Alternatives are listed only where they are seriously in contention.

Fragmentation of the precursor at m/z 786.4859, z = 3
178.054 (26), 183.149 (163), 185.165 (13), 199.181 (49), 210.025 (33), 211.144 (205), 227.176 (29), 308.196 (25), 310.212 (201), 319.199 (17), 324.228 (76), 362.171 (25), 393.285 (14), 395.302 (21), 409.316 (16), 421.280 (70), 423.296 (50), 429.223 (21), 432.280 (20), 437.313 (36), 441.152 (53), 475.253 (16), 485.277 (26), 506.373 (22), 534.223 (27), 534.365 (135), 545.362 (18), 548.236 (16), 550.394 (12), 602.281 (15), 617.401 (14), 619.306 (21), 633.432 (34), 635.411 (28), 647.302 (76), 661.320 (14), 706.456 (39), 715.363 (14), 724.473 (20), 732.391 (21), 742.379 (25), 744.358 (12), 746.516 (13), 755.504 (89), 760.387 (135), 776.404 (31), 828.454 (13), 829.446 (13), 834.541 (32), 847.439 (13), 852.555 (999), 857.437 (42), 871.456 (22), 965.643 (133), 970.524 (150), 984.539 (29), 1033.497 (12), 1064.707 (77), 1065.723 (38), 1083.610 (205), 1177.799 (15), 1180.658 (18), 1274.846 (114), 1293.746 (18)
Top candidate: ILGDDFVPLLPIVIPPLLITAK, very high
Mass error: -1.1 ppm
Source protein: Importin subunit beta-3 (PSE1, P32337)
Protein positions: 612-633
Neutral mass: 2356.436 Da
Residues the ladder does not order: G3-F6, P16-L17, T20-K22
Fragment matches:
int(PL-CO) 183.149
a2+ 199.181
int(PL) 211.144
b2+ 227.176
int(IPP) 308.196
int(VPL) 310.212
y3+ 319.199
int(PLL) 324.228
int(DFV) 362.171
int(PLLP) 421.280
int(VPLL) 423.296
y4+ 432.280
int(LLPI) 437.313
int(PLLPI) 534.365
y5+ 545.362
int(PIVIPP) 617.401
int(PLLPIV) 633.432
int(PPLLIT) 635.411
b6+ 661.320
a7+ 732.391
b7-H2O+ 742.379
y7+ 755.504
b7+ 760.387
a8+ 829.446
y8-H2O+ 834.541
y8+ 852.555
b8+ 857.437
y9+ 965.643
b9+ 970.524
y10+ 1064.707
b10+ 1083.610
y11+ 1177.799
b11+ 1180.658
y12+ 1274.846
b12+ 1293.746

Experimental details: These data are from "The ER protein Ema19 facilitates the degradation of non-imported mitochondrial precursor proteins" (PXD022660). Species listed for the study: Chlamydomonas reinhardtii and Saccharomyces cerevisiae. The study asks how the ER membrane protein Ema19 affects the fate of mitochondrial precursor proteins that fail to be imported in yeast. Sample details: material: cell lysate; medium: full medium with 2% glucose; extract: GFP-Trap co-immunoprecipitation, on-bead tryptic digest. Proteins were cut into peptides with trypsin. What were the spectra measured on? Q Exactive HF. These are deconvoluted peaks, so an ion of higher charge, the precursor included, can appear at its 1+ m/z.